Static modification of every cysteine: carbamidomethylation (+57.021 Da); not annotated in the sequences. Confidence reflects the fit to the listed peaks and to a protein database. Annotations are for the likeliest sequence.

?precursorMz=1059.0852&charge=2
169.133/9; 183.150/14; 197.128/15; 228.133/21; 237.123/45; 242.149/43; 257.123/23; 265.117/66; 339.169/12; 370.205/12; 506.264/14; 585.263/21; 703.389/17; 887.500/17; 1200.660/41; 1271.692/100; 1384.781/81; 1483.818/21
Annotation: 703.39 y6; 1200.66 y11; 1271.69 y12; 1384.78 y13; 265.12 b2; 506.26 b4; 237.12 a2; 228.13 internal QV; 242.15 internal IQ; 257.12 internal QQ; 370.21 internal IQQ
Possible identities: {"TYIQQVIANAQALSDQLIK": "highly likely"}
Calculated mass: 2116.1528 Da; Error: +1.4 ppm; Explained intensity: 81%; Cleavages seen: 6 of 18; Source protein: Serine hydroxymethyltransferase (glyA1, Q5LPA8); Location: 292-310; Organism: Ruegeria pomeroyi; Precursor neutral mass: 2116.156 Da; Stretches of unproven order: T1-Y2, I3-Q4, Q5-V6, N9-L13, S14-K19

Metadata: The study's record names Alteromonas macleodii and Ruegeria pomeroyi DSS-3. Conditions of this sample: strain: DSS-3; material: cells; medium: acetate. Protease: trypsin. Instrument: Orbitrap Fusion.